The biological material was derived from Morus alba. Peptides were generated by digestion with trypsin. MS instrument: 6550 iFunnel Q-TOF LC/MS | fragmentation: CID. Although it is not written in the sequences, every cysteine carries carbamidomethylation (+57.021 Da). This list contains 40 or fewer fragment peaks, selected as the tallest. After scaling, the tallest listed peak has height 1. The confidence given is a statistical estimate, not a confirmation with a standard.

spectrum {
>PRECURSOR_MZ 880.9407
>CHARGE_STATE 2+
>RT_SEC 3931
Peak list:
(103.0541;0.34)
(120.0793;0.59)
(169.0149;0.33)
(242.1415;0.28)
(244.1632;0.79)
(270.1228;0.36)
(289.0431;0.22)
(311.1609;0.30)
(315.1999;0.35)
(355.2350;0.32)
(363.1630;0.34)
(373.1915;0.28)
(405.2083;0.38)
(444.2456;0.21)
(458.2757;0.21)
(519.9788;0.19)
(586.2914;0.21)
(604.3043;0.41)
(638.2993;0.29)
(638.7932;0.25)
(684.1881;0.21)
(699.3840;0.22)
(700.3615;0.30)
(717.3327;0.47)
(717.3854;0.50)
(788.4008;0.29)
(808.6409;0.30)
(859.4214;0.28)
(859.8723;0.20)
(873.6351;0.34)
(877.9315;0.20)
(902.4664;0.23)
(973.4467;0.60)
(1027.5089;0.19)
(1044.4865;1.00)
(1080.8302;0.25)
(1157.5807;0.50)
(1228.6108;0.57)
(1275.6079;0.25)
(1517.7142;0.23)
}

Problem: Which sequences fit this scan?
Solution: GIFSQAIANAAGSEEAPK
Conf.: firm
Other candidates: none

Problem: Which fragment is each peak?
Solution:
Imm-F: 120.0793
y2: 244.1632
y3: 315.1999
internal FSQ: 363.1630
b4: 405.2083
y4: 444.2456
b6-H2O: 586.2914
b6: 604.3043
b7-H2O: 699.3840
b7-NH3: 700.3615
y7: 717.3327
b7: 717.3854
y9: 859.4214
b9: 902.4664
y10: 973.4467
b11-NH3: 1027.5089
y11: 1044.4865
y12: 1157.5807
y13: 1228.6108
b16: 1517.7142

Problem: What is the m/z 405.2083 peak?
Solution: The peak at m/z 405.2083 belongs to b4, i.e. the first 4 residues (GIFS), charge 1+.